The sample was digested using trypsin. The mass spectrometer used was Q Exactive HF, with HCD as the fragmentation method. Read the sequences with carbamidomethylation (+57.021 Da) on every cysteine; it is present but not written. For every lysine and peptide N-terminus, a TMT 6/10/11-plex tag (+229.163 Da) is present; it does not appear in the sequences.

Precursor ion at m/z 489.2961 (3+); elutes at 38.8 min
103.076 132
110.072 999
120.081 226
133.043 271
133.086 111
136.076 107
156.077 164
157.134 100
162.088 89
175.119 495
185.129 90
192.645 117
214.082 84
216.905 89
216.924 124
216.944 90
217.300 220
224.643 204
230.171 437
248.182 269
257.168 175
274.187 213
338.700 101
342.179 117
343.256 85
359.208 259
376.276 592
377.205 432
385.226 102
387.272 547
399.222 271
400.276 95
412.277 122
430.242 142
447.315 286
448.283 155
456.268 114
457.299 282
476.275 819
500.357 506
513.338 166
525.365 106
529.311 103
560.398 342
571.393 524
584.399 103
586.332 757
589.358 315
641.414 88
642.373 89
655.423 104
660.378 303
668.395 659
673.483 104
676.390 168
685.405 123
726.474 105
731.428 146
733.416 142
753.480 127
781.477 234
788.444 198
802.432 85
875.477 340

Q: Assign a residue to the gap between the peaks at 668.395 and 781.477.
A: A residue mass of 113.084, that of leucine or isoleucine (L/I), matches the observed gap of 113.082.

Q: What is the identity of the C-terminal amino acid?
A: R (arginine).

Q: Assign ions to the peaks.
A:
175.119  y1 +R
359.208  y3 +PS
430.242  y4 +A
529.311  y5 +V
586.332  y6 +G
685.405  y7 +V
400.276  b2 +GL
457.299  b3 +G
668.395  b5 +PN
781.477  b6 +L
342.179  y3-NH3
753.480  a6
230.171  intact tag

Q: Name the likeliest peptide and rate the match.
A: GLGPNLVGVAPSR (99%)
Further peaks fit a co-eluting peptide: M(+15.99)VLSGCAIIVR/3 at m/z 488.62, with y2 274.187, y3 387.272, b2 476.275, y4 500.357, y5 571.393, b3 589.358, b4 676.390, y6 731.428, b5 733.416, y7 788.444, y8 875.477